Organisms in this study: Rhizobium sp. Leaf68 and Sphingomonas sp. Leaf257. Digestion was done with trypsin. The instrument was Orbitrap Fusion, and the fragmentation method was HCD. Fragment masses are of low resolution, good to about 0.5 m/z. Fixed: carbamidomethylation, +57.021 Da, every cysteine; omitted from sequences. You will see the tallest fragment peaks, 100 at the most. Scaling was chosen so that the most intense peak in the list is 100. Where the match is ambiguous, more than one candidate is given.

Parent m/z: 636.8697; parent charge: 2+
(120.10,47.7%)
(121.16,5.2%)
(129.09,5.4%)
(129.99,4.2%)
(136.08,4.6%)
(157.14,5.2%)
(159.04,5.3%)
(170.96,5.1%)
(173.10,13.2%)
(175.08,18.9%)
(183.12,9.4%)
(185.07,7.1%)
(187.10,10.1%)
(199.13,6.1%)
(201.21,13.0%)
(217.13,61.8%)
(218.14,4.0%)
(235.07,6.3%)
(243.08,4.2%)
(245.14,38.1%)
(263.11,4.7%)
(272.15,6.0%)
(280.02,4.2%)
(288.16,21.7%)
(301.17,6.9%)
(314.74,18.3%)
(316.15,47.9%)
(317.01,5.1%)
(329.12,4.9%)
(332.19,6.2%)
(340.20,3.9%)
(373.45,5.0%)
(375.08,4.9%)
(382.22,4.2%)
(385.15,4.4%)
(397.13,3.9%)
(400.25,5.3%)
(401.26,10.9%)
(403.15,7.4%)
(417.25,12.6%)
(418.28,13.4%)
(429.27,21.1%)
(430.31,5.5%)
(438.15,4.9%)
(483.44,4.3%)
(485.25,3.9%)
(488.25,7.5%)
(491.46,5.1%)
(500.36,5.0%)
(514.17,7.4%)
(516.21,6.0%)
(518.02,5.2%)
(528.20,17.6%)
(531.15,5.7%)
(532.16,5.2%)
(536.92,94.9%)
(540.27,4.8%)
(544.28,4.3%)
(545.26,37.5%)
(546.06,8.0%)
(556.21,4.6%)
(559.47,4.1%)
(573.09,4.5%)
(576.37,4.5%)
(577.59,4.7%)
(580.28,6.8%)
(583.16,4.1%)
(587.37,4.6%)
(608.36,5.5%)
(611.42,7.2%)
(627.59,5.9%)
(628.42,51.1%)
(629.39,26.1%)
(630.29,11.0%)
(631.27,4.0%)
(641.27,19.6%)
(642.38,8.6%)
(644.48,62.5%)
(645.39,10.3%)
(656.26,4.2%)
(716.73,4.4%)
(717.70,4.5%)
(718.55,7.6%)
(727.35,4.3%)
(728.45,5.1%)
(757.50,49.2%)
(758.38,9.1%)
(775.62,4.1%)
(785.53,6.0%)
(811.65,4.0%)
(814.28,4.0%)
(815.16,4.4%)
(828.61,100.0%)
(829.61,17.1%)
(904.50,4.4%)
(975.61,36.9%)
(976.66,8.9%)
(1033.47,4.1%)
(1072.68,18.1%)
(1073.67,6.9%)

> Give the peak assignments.
y1 175.08
y2 288.16
y3 417.25
y4 545.26
y5 644.48
y6 757.50
y7 828.61
y8 975.61
y9 1072.68
y9^2 536.92
b2 201.21
b5 516.21
b7 728.45
y1-H2O 157.14
y3-NH3 400.25
b2-H2O 183.12
b6-H2O 611.42
a2 173.10
imm(F) 120.10
y4+i 546.06
y5+i 645.39
y6+i 758.38
y7+i 829.61
y8+i 976.66
y9+i 1073.67

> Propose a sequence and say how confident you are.
1) LSPFALVQEIR (confidence 0.99)

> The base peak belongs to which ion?
The peak at m/z 828.61 comes from y7, that is, the last 7 residues (ALVQEIR), charge 1+.

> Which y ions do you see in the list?
y1, y2, y3, y4, y5, y6, y7, y8 and y9.

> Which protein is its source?
2-nitropropane dioxygenase (A4U53_37775, A0A179C029, Rhizobium leguminosarum), residues 162 to 172 (not unique: other genes encoding it, 16).

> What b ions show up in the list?
b2, b5 and b7.